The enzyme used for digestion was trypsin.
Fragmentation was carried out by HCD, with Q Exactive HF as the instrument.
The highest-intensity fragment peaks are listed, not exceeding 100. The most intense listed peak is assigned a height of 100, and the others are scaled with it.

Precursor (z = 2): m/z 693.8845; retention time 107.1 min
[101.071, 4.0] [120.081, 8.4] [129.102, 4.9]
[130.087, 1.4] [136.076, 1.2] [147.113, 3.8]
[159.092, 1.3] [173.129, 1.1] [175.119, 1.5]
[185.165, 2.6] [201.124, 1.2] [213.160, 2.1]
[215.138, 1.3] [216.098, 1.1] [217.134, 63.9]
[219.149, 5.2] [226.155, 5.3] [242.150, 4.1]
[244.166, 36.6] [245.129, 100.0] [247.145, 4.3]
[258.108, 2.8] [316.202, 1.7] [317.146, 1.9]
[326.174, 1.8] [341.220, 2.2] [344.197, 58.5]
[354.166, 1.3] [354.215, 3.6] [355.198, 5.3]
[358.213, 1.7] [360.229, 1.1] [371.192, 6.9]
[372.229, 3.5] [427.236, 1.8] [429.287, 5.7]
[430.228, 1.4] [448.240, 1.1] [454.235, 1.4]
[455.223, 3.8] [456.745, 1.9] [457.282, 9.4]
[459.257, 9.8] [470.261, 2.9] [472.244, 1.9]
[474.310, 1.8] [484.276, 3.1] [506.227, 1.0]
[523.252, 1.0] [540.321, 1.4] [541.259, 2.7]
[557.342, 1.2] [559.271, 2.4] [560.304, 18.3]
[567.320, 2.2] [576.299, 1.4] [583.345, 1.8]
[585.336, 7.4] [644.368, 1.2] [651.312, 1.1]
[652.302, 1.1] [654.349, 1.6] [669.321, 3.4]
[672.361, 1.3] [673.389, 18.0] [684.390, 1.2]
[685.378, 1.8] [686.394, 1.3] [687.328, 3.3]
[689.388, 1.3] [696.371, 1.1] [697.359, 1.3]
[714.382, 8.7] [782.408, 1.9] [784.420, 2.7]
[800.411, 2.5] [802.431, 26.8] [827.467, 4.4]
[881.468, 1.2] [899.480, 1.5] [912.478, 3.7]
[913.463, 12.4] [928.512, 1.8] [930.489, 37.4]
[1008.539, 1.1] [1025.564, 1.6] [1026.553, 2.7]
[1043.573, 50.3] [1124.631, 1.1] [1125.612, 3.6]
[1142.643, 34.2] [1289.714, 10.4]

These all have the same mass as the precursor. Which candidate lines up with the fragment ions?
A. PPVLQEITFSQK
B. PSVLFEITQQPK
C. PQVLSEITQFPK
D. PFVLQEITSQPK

Answer: D

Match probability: 0.99
Annotation: {"Q immonium": 101.071, "F immonium": 120.081, "y1-H2O": 129.102, "y1-NH3": 130.087, "y1": 147.113, "int. VL-CO": 185.165, "int. VL": 213.160, "int. IT": 215.138, "int. SQ": 216.098, "a2": 217.134, "int. FV-CO": 219.149, "y2-H2O": 226.155, "int. LQ": 242.150, "y2": 244.166, "b2": 245.129, "int. FV": 247.145, "int. QE": 258.108, "a3": 316.202, "int. TSQ": 317.146, "int. VLQ": 341.220, "b3": 344.197, "y3-H2O": 354.215, "y3-NH3": 355.198, "int. FVL": 360.229, "int. LQE": 371.192, "a4": 429.287, "int. ITSQ": 430.228, "y8-H2O(2+)": 456.745, "b4": 457.282, "y4": 459.257, "int. VLQE": 470.261, "int. QEIT": 472.244, "int. LQEI": 484.276, "a5": 557.342, "y5": 560.304, "b5": 585.336, "y6": 673.389, "prec-NH3(2+)": 685.378, "b6-H2O": 696.371, "b6-NH3": 697.359, "b6": 714.382, "y7-H2O": 784.420, "y7": 802.431, "b7": 827.467, "y8-H2O": 912.478, "y8-NH3": 913.463, "b8": 928.512, "y8": 930.489, "y9-H2O": 1025.564, "y9-NH3": 1026.553, "y9": 1043.573, "y10-H2O": 1124.631, "y10": 1142.643, "y11": 1289.714}